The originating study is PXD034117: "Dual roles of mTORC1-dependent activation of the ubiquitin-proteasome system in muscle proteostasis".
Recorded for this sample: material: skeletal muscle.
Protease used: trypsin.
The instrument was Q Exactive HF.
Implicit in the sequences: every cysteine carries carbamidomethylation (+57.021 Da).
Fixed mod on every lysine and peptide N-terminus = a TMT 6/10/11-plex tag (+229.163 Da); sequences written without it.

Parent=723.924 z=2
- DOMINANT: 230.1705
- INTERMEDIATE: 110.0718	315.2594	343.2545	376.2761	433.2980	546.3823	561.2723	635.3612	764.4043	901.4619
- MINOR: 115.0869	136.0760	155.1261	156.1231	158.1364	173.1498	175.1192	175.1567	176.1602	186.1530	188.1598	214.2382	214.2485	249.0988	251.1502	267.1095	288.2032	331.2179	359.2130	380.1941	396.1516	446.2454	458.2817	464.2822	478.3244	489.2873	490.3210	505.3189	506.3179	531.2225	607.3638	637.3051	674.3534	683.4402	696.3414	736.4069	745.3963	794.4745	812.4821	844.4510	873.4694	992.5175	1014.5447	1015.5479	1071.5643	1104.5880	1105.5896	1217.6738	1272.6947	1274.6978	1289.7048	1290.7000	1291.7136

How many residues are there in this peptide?
The peptide is 8 residues long.

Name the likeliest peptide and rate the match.
LYEQ[Deamidated]HLGK
Est. probability: 0.99

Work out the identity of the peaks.
110.0718 -> imm. H; 136.0760 -> imm. Y; 230.1705 -> cleaved tag; 251.1502 -> int HL; 267.1095 -> int Q[Deamidated]H; 315.2594 -> a1; 343.2545 -> b1; 376.2761 -> y1; 380.1941 -> int Q[Deamidated]HL; 396.1516 -> int EQ[Deamidated]H; 433.2980 -> y2; 478.3244 -> a2; 506.3179 -> b2; 546.3823 -> y3; 607.3638 -> a3; 635.3612 -> b3; 683.4402 -> y4; 736.4069 -> a4; 764.4043 -> b4; 812.4821 -> y5; 873.4694 -> a5; 901.4619 -> b5; 1014.5447 -> b6; 1071.5643 -> b7; 1104.5880 -> y7; 1105.5896 -> y7 isotope

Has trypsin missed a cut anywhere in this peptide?
Zero.

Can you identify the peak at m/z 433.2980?
m/z 433.2980 = y2; the last 2 residues (GK), charge 1+.

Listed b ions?
b1, b2, b3, b4, b5, b6 and b7.